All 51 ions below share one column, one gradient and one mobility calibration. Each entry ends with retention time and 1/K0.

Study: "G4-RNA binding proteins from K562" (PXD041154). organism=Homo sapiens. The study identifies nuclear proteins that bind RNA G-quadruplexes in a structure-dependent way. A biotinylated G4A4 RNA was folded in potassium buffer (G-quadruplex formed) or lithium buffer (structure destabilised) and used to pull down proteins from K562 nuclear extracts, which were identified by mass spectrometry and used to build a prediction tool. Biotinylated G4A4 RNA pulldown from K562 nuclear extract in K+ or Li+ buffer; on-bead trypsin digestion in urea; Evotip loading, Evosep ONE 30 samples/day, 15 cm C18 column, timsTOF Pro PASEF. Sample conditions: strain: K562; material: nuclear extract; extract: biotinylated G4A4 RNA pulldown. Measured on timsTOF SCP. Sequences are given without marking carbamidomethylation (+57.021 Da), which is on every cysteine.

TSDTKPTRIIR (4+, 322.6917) RT 8.5 min; 1/K0 = 0.682
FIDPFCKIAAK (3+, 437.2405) RT 27.9 min; 1/K0 = 0.750
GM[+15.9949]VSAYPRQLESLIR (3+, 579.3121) RT 29.1 min; 1/K0 = 0.787
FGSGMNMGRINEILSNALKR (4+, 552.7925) RT 37.2 min; 1/K0 = 0.828
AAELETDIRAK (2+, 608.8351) RT 14.6 min; 1/K0 = 0.938
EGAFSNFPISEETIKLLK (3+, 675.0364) RT 38.3 min; 1/K0 = 0.890
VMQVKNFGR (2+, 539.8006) RT 15.1 min; 1/K0 = 0.874
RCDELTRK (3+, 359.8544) RT 5.5 min; 1/K0 = 0.656
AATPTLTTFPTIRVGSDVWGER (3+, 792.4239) RT 34.7 min; 1/K0 = 0.954
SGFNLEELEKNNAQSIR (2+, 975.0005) RT 28.0 min; 1/K0 = 1.148
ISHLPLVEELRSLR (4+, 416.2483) RT 31.3 min; 1/K0 = 0.752
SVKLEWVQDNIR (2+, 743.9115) RT 26.0 min; 1/K0 = 1.022
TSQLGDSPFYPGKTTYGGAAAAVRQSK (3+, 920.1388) RT 22.3 min; 1/K0 = 1.095
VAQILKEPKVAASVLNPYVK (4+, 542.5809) RT 27.2 min; 1/K0 = 0.852
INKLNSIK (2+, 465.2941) RT 19.1 min; 1/K0 = 0.797
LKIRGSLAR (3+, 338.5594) RT 11.3 min; 1/K0 = 0.691
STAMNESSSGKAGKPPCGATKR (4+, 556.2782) RT 6.8 min; 1/K0 = 0.830
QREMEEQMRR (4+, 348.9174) RT 8.1 min; 1/K0 = 0.669
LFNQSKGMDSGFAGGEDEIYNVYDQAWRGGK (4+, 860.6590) RT 35.2 min; 1/K0 = 1.012
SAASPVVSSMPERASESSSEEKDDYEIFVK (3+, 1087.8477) RT 25.8 min; 1/K0 = 1.151
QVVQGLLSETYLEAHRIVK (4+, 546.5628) RT 32.3 min; 1/K0 = 0.798
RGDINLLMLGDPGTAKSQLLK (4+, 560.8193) RT 30.9 min; 1/K0 = 0.894
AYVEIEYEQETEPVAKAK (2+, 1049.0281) RT 21.6 min; 1/K0 = 1.220
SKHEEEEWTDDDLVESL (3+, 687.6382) RT 31.8 min; 1/K0 = 0.852
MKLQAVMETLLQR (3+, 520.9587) RT 37.8 min; 1/K0 = 0.779
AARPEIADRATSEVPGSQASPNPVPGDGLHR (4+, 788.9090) RT 18.3 min; 1/K0 = 0.976
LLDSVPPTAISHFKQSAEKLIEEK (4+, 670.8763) RT 33.4 min; 1/K0 = 0.954
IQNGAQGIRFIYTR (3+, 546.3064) RT 24.1 min; 1/K0 = 0.840
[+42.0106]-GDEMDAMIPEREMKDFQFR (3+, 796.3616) RT 35.8 min; 1/K0 = 0.947
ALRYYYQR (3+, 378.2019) RT 15.9 min; 1/K0 = 0.687
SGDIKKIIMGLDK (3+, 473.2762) RT 26.5 min; 1/K0 = 0.759
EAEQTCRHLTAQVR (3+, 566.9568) RT 10.4 min; 1/K0 = 0.860
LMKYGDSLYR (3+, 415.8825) RT 18.7 min; 1/K0 = 0.733
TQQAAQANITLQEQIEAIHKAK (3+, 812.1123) RT 23.8 min; 1/K0 = 0.985
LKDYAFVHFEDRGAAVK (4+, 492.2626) RT 21.2 min; 1/K0 = 0.790
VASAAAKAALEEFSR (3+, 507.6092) RT 25.4 min; 1/K0 = 0.810
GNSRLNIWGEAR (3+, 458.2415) RT 21.3 min; 1/K0 = 0.733
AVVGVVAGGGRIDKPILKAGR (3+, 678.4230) RT 18.0 min; 1/K0 = 0.958
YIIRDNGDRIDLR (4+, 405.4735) RT 19.4 min; 1/K0 = 0.781
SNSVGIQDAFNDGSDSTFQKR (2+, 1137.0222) RT 23.7 min; 1/K0 = 1.190
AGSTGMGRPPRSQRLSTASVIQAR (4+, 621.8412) RT 14.8 min; 1/K0 = 0.923
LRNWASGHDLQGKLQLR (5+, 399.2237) RT 20.2 min; 1/K0 = 0.749
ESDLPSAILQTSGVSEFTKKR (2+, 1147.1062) RT 30.6 min; 1/K0 = 1.230
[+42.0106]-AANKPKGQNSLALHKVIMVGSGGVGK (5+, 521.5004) RT 19.1 min; 1/K0 = 0.852
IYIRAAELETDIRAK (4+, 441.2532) RT 23.6 min; 1/K0 = 0.767
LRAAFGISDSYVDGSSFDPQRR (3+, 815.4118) RT 27.3 min; 1/K0 = 1.043
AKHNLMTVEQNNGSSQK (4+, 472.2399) RT 9.8 min; 1/K0 = 0.778
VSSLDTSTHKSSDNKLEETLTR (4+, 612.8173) RT 16.6 min; 1/K0 = 0.877
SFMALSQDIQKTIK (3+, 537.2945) RT 31.2 min; 1/K0 = 0.778
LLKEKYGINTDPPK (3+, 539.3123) RT 15.2 min; 1/K0 = 0.853
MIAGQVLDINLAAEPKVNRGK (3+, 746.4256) RT 27.1 min; 1/K0 = 0.961